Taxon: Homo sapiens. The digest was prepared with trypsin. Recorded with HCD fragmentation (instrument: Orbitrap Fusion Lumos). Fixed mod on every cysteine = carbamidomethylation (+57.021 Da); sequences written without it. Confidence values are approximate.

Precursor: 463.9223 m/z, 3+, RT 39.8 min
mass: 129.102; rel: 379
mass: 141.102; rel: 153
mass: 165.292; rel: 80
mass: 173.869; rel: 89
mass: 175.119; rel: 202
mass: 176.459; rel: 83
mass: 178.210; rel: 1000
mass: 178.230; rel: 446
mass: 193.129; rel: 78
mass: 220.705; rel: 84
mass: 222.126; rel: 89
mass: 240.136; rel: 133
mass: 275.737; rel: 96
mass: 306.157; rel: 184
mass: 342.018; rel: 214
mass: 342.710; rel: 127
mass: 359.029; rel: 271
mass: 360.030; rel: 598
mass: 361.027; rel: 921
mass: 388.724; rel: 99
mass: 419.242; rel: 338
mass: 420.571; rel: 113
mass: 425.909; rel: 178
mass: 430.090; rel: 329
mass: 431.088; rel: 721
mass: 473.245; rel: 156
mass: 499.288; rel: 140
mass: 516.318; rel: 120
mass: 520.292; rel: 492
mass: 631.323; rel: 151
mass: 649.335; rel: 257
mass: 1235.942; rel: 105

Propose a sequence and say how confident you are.
KQLEK[GG]ETLMR
Confidence: confident

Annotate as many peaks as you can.
175.119 y1, 240.136 b2-NH3, 306.157 y2, 419.242 y3, 499.288 b4, 520.292 y4, 649.335 y5

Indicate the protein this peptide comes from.
Lamin-B2 (LMNB2, Q03252), residues 196 to 205.

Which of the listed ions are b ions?
b4.

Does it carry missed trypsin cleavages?
1 missed, following K1.

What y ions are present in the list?
y1, y2, y3, y4 and y5.